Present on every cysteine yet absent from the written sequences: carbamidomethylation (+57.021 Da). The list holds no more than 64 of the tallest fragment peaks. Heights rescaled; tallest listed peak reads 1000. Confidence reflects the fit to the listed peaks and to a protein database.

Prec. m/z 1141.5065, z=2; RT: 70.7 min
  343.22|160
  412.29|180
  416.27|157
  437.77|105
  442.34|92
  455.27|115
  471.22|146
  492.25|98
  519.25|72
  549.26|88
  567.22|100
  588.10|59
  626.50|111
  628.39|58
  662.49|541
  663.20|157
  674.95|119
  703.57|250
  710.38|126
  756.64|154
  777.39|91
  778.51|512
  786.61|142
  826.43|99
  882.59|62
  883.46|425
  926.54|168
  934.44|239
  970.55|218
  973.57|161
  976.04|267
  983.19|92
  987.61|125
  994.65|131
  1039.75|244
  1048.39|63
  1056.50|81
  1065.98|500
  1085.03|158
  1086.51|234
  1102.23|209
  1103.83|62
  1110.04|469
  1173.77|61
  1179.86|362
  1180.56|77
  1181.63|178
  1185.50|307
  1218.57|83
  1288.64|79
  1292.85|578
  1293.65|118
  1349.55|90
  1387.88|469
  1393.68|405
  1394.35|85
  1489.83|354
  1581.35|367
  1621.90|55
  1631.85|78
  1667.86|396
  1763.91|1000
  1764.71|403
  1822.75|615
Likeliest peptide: GM[Oxidation]GAWPSWTLNCQN[Deamidated]SDTLAR
Confidence: unlikely
Also possible: GM[Oxidation]GAWPSWTLN[Deamidated]CQNSDTLAR [unlikely]; GMGAW[Oxidation]PSWTLNCQN[Deamidated]SDTLAR [unlikely]; GM[Oxidation]GAWPSWTLNCQ[Deamidated]NSDTLAR [unlikely]
Identified fragments under the best match:
  343.22|160 none
  412.29|180 none
  416.27|157 none
  437.77|105 none
  442.34|92 y4-H2O
  455.27|115 none
  471.22|146 none
  492.25|98 none
  519.25|72 b5
  549.26|88 none
  567.22|100 none
  588.10|59 none
  626.50|111 none
  628.39|58 none
  662.49|541 y6
  663.20|157 none
  674.95|119 none
  703.57|250 b7
  710.38|126 none
  756.64|154 none
  777.39|91 y7
  778.51|512 none
  786.61|142 none
  826.43|99 none
  882.59|62 y15 2+
  883.46|425 none
  926.54|168 none
  934.44|239 none
  970.55|218 none
  973.57|161 none
  976.04|267 none
  983.19|92 none
  987.61|125 none
  994.65|131 none
  1039.75|244 y18 2+
  1048.39|63 y9-NH3
  1056.50|81 none
  1065.98|500 none
  1085.03|158 none
  1086.51|234 none
  1102.23|209 none
  1103.83|62 b10
  1110.04|469 none
  1173.77|61 none
  1179.86|362 y10
  1180.56|77 none
  1181.63|178 none
  1185.50|307 none
  1218.57|83 none
  1288.64|79 none
  1292.85|578 y11
  1293.65|118 y11 isotope
  1349.55|90 none
  1387.88|469 none
  1393.68|405 y12
  1394.35|85 none
  1489.83|354 none
  1581.35|367 none
  1621.90|55 none
  1631.85|78 none
  1667.86|396 none
  1763.91|1000 y15
  1764.71|403 none
  1822.75|615 b16

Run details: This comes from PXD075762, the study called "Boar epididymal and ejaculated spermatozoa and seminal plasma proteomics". Sample: Sus scrofa domesticus. Sample conditions: strain: Pietrain; material: epididymal spermatozoa; health: mature fertile; fraction: gel band 18; extract: SDS extraction, SDS-PAGE in-gel tryptic digest. Cleaved with trypsin. For these measurements the instrument was LTQ Orbitrap Velos and fragmentation was done by CID. Fragments were measured at unit resolution, so match them within 0.5 m/z.